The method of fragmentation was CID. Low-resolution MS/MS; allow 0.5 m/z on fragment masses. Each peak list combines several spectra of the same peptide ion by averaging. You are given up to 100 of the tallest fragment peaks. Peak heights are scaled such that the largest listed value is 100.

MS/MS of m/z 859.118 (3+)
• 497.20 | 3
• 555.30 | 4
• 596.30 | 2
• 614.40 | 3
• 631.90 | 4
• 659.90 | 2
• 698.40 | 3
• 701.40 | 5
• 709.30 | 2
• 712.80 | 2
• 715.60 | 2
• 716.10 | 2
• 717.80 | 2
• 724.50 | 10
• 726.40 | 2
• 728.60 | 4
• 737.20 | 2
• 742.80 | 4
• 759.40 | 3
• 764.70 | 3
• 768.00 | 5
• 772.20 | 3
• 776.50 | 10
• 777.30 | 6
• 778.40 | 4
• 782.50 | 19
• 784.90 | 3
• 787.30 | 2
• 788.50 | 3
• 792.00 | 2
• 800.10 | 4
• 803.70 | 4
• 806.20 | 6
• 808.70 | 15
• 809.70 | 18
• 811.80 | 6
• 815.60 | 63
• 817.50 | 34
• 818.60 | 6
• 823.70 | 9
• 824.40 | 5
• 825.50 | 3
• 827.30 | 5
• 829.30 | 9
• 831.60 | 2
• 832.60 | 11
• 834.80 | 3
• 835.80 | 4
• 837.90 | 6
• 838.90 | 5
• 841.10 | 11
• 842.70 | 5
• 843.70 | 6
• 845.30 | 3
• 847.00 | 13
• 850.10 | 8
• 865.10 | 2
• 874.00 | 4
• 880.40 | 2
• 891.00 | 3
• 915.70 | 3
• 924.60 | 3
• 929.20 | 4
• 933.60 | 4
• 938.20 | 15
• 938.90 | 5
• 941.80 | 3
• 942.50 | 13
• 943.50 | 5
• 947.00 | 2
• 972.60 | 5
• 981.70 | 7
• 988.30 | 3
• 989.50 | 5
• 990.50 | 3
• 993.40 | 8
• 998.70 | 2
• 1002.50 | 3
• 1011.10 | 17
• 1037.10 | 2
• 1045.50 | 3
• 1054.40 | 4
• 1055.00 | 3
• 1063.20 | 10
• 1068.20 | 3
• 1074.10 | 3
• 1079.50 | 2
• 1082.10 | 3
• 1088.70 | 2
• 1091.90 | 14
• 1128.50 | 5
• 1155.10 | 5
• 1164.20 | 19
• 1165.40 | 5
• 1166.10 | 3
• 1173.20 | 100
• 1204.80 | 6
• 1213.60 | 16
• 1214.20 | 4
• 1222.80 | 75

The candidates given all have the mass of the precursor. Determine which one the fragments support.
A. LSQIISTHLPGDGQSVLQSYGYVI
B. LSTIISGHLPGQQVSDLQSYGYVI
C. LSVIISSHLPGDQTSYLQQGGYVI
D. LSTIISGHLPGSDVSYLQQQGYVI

Candidate A: LSQIISTHLPGDGQSVLQSYGYVI.

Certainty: very strong, 99%
Assignments: {"829.30": "y7", "942.50": "y8", "1128.50": "y10", "1011.10": "y19++", "555.30": "b5", "880.40": "b8", "993.40": "b9", "724.50": "b14++", "817.50": "b16++", "938.20": "b18++", "1063.20": "b20++", "1091.90": "b21++", "1173.20": "b22++", "1222.80": "b23++", "1164.20": "b22-H2O++", "1213.60": "b23-H2O++", "808.70": "b16-H2O++ or b16-NH3++", "943.50": "y8 isotope"}